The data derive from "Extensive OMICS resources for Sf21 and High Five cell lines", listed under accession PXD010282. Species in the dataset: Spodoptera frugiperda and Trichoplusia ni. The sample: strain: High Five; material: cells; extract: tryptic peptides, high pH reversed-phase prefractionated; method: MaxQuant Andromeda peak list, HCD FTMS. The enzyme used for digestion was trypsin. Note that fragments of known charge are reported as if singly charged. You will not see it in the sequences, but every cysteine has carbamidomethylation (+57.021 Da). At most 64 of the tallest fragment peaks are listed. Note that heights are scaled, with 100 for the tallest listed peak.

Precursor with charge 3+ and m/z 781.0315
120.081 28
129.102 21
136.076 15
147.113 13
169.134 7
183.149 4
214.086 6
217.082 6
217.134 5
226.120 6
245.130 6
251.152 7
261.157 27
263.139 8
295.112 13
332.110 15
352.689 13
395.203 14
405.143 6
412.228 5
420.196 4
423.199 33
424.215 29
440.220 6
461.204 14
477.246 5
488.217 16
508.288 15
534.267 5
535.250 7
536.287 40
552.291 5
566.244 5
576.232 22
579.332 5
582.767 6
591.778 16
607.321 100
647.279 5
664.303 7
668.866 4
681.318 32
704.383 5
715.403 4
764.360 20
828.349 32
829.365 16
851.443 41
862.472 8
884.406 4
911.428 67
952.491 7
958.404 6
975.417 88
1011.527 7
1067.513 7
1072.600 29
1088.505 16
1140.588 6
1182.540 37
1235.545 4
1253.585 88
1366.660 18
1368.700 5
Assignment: GDLHIAPFTDDALFM[Oxidation]EQYNK (confidence 0.99)
Modifications: oxidation on M15 | Precursor error: -0.2 ppm | Explained intensity: 86% | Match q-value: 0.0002 | Residues the ladder does not order: G1-H4, E16-Q17
Peak assignments: 120.081 (imm. F), 129.102 (y1-H2O), 136.076 (imm. Y), 147.113 (y1), 217.082 (int(TD)), 217.134 (int(PF-CO)), 245.130 (int(PF)), 251.152 (int(LH)), 261.157 (y2), 295.112 (int(FM[Oxidation])), 332.110 (int(TDD)), 352.689 (b7 2+), 395.203 (a4), 405.143 (int(M[Oxidation]EQ)), 423.199 (b4), 424.215 (y3), 461.204 (int(PFTD)), 488.217 (y7 2+), 508.288 (a5), 534.267 (b10 2+), 535.250 (y4-NH3), 536.287 (b5), 576.232 (int(PFTDD)), 582.767 (b11-H2O 2+), 591.778 (b11 2+), 607.321 (b6), 664.303 (y5-NH3), 681.318 (y5), 704.383 (b7), 764.360 (y6-CH4SO), 828.349 (y6), 851.443 (b8), 911.428 (y7-CH4SO), 952.491 (b9), 958.404 (y7-NH3), 975.417 (y7), 1067.513 (b10), 1088.505 (y8), 1182.540 (b11), 1235.545 (b12-H2O), 1253.585 (b12), 1366.660 (b13)